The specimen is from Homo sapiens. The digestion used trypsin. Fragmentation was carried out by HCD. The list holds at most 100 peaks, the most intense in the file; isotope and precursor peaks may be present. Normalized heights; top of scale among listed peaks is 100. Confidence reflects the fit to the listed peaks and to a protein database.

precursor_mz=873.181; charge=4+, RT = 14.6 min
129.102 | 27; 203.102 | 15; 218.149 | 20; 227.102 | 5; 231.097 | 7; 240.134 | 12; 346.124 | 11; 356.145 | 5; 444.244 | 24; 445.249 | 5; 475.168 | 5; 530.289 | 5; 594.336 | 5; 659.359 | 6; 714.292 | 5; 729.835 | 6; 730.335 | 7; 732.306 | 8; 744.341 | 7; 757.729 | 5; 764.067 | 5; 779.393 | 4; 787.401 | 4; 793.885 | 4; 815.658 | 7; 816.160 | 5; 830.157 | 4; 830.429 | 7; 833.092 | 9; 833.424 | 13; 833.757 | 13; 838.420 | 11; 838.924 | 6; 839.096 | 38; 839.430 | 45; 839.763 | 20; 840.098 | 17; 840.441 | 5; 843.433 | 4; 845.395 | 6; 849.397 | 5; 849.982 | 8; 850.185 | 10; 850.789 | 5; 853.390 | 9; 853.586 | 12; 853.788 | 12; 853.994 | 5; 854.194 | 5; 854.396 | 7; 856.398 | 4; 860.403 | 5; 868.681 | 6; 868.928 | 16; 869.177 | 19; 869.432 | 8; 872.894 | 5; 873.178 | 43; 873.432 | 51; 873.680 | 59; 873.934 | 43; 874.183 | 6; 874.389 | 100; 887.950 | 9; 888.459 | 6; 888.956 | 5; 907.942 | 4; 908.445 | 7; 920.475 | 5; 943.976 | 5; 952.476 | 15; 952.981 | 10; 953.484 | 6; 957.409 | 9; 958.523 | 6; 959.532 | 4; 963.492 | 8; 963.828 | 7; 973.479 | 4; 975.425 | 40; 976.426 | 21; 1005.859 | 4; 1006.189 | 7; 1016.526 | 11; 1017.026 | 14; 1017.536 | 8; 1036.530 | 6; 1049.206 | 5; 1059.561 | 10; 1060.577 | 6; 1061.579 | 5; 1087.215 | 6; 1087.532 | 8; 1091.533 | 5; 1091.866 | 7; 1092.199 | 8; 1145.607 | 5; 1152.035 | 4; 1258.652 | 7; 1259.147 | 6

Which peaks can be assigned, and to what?
ion	m/z
y1-H2O	129.102
a2	203.102
y2	218.149
internal PE	227.102
b2	231.097
b3	346.124
internal PEE	356.145
y4	444.244
y4 isotope	445.249
b4	475.168
y9++	530.289
y10++	594.336
b6-H2O	714.292
b12++	729.835
b12++ isotope	730.335
b6	732.306
y13-NH3++	779.393
b13++	793.885
y27++++	815.658
y7	830.429
y14++	838.420
y14++ isotope	838.924
y21+++	839.096
y21+++ isotope	839.430
y21+++ 2nd isotope	839.763
y21+++ 3rd isotope	840.098
b14-H2O++	849.397
b7	860.403
precursor-H2O++++	868.681
precursor-NH3++++	868.928
precursor-NH3++++ isotope	869.177
precursor-NH3++++ 2nd isotope	869.432
precursor++++	873.178
precursor++++ isotope	873.432
precursor++++ 2nd isotope	873.680
precursor++++ 3rd isotope	873.934
y15++	887.950
y15++ isotope	888.459
y15++ 2nd isotope	888.956
b15++	907.942
b15++ isotope	908.445
y16-NH3++	943.976
y16++	952.476
y16++ isotope	952.981
y16++ 2nd isotope	953.484
b8-H2O	957.409
y8	958.523
y8 isotope	959.532
b24+++	973.479
b8	975.425
b8 isotope	976.426
y25+++	1005.859
y25+++ isotope	1006.189
y17++	1016.526
y17++ isotope	1017.026
y17++ 2nd isotope	1017.536
y9	1059.561
y27+++	1087.215
b27+++	1091.533
b27+++ isotope	1091.866
b27+++ 2nd isotope	1092.199
b19++	1152.035

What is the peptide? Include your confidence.
TEDEKEKDPEEKKEVTEEEKTKEEKPEAK
Certainty: very high